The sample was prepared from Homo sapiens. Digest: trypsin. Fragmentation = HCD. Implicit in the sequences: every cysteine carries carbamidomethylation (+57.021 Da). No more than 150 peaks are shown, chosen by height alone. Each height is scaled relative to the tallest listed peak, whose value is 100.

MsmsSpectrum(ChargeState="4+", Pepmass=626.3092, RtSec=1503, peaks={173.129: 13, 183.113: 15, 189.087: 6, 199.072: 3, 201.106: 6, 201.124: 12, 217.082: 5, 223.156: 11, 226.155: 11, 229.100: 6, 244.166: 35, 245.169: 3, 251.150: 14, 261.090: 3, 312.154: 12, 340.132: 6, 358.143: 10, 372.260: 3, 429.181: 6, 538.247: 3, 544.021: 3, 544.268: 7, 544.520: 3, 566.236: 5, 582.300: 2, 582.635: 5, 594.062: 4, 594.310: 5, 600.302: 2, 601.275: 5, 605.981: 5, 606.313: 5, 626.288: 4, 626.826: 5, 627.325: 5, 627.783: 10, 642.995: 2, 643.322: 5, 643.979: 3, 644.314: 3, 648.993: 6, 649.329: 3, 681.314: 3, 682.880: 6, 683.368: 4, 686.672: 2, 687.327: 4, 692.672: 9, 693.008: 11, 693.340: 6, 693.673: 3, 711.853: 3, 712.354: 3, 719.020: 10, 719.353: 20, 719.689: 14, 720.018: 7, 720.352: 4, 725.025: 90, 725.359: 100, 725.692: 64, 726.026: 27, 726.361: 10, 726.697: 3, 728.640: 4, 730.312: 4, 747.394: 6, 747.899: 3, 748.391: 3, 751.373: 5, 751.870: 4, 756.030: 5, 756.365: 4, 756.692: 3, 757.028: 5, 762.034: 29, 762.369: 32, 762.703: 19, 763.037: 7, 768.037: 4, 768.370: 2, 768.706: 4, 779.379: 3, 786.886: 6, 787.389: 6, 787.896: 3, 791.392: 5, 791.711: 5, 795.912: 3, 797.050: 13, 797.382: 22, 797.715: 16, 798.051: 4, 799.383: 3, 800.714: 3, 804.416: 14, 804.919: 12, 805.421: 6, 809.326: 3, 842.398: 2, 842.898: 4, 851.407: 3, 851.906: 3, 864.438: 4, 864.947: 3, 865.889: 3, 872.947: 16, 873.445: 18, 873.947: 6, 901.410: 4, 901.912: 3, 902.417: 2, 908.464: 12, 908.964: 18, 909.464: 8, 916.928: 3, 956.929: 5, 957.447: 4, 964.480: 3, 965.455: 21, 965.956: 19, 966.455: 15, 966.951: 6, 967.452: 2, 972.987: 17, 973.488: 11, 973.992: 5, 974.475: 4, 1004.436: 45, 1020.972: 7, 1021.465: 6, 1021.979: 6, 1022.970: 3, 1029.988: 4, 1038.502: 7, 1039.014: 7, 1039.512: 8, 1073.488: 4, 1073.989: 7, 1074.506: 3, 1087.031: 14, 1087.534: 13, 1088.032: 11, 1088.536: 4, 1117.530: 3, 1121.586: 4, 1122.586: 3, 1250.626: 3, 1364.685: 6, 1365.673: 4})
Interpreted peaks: 244.166: y2 +PK | 372.260: y3 +K | 682.880: y12^2 | 747.394: y13^2 +E | 804.416: y14^2 +N | 872.947: y15^2 +H | 582.300: y15^3 | 908.464: y16^2 +A | 605.981: y16^3 | 972.987: y17^2 +E | 648.993: y17^3 | 1038.502: y18^2 +M | 692.672: y18^3 | 1087.031: y19^2 +P | 725.025: y19^3 | 544.021: y19^4 | 768.037: y20^3 +E | 797.050: y21^3 +S | 201.124: b2 +IS | 226.155: y2-H2O | 864.438: y15-NH3^2 | 964.480: y17-NH3^2 | 1029.988: y18-NH3^2 | 183.113: b2-H2O | 312.154: b3-H2O | 173.129: a2 | 189.087: int SE-CO | 199.072: int SE-H2O | 201.106: int PM-CO | 217.082: int SE | 229.100: int PM | 261.090: int ME | 340.132: int EPM-H2O | 358.143: int EPM | 429.181: int PMEA | 566.236: int PMEAH | 245.169: y2 M+1 | 544.268: y19^4 M+1 | 544.520: y19^4 M+2 | 606.313: y16^3 M+1 | 649.329: y17^3 M+1 | 693.008: y18^3 M+1 | 693.340: y18^3 M+2 | 693.673: y18^3 M+3 | 725.359: y19^3 M+1 | 725.692: y19^3 M+2 | 726.026: y19^3 M+3 | 747.899: y13^2 M+1 | 768.370: y20^3 M+1 | 768.706: y20^3 M+2 | 797.382: y21^3 M+1 | 797.715: y21^3 M+2 | 798.051: y21^3 M+3 | 804.919: y14^2 M+1 | 805.421: y14^2 M+2 | 864.947: y15-NH3^2 M+1 | 873.445: y15^2 M+1 | 873.947: y15^2 M+2 | 908.964: y16^2 M+1 | 909.464: y16^2 M+2 | 973.488: y17^2 M+1 | 973.992: y17^2 M+2 | 1087.534: y19^2 M+1 | 1088.032: y19^2 M+2 | 1088.536: y19^2 M+3
Interpretation: ISEPMEAHNEGSNLERHQAKPK - very high, 99%
Modified residues: none
Elemental formula: C104H168N34O36S
Backbone bonds with an ion: 12 of 21
From protein: Zinc finger and SCAN domain-containing protein 26 (ZSCAN26, Q16670)
Taxon: Homo sapiens
Residues whose order the peaks leave open: G11-A19, P21-K22